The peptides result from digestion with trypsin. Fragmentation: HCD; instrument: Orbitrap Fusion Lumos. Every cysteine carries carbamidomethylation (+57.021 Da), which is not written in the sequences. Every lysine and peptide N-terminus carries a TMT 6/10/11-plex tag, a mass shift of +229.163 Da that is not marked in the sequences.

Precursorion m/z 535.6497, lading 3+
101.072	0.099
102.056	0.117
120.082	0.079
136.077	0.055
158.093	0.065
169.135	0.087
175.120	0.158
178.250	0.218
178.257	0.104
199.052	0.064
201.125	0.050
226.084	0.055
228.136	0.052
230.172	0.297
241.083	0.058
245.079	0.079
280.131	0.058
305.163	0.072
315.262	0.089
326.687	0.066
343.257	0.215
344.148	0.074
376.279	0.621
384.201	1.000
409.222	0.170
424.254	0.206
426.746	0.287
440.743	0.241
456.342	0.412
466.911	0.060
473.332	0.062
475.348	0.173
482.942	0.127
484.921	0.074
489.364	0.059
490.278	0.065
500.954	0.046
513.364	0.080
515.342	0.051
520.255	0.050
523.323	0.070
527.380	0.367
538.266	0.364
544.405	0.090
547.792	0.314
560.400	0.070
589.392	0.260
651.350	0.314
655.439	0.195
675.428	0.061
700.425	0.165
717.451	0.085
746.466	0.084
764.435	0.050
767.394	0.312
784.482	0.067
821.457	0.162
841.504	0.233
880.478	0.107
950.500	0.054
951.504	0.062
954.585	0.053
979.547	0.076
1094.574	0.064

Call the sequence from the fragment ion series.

Precursor neutral mass is 1603.927 Da (m/z 535.6497, charge state 3+).

From a start of water plus a proton (19.018), the y ions read from the C-terminal end:
y1 175.120: +156.102 = R
y3 409.222: +234.102 = a gap that could be A + Y, or F + S, or H + P
y4 538.266: +129.044 = E
y5 651.350: +113.084 = L/I
y6 764.435: +113.085 = L/I
y7 821.457: +57.022 = G
y8 950.500: +129.043 = E
Subtract the last y ion from the whole peptide (MH+): 654.43 = an unread stretch

We read the b series from the N-terminus, starting from a proton (1.007):
b1 343.257: +342.250 = L/I with the terminal +229.16
b2 456.342: +113.085 = L/I
b3 527.380: +71.038 = A
b4 655.439: +128.059 = Q
b5 784.482: +129.043 = E
b6 841.504: +57.022 = G
b7 954.585: +113.081 = L/I

Combined: LLAQEGLLE<gap 234.102>R. These steps give only the mass of each gap. L is written for L/I.

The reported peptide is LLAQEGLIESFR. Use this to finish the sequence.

The gap of 234.102 is SF, calculated 234.100.
Whole peptide: calculated 1603.914 Da, measured 1603.927.

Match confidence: 99%
Peaks accounted for: Q immonium at 101.072, E immonium at 102.056, F immonium at 120.082, y1-NH3 at 158.093, y1 at 175.120, cleaved tag at 230.172, y2-NH3 at 305.163, a1 at 315.262, b1 at 343.257, y3 at 409.222, b2 at 456.342, y4-H2O at 520.255, b3 at 527.380, y4 at 538.266, y5 at 651.350, b4 at 655.439, y6 at 764.435, b5 at 784.482, y7 at 821.457, b6 at 841.504, y8 at 950.500, y8 isotope at 951.504, b7 at 954.585